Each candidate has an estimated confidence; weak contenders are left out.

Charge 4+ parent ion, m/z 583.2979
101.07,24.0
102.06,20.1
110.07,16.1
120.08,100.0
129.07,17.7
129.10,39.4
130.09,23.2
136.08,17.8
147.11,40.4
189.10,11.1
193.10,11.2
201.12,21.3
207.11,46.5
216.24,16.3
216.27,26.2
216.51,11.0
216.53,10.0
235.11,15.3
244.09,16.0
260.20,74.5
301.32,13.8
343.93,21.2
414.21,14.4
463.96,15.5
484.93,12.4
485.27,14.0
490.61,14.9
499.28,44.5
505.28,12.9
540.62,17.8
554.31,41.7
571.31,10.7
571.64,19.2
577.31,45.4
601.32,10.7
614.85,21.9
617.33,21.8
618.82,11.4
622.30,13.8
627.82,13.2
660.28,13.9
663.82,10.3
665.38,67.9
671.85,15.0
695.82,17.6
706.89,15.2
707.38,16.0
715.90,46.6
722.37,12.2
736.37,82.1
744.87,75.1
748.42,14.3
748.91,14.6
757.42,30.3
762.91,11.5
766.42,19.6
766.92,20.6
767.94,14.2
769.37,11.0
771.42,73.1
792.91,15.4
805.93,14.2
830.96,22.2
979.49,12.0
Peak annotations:
| m/z | ion |
|---|---|
| 147.11 | y1+ |
| 617.33 | y5+ |
| 414.21 | b3+ |
| 660.28 | b5+ |
| 671.85 | b11++ |
| 736.37 | b12++ |
| 792.91 | b13++ |
| 129.10 | y1-H2O+ |
| 130.09 | y1-NH3+ |
| 485.27 | y4-H2O+ |
| 101.07 | immonium Q |
| 102.06 | immonium E |
Leading candidate: RQEMDSQVRVLELENDLQK, very likely
Mass error: -3.0 ppm
Intensity explained: 20%
From protein: Huntingtin-interacting protein 1 (Hip1, Q8VD75)
Taxon: Mus musculus
Order taken from the database: R1-E3, M4-D5, S6-L11, N15-Q18

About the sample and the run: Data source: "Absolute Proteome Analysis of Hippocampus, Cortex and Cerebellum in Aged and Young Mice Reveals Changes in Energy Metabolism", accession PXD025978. Sample organism: Mus musculus. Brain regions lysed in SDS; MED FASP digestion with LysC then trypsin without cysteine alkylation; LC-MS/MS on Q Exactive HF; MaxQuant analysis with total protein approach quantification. Sample details: strain: C57BL/10J; extract: SDS lysate, MED FASP LysC and trypsin digest. Cleavage enzyme: trypsin. Note that the data were acquired on Q Exactive HF with HCD fragmentation.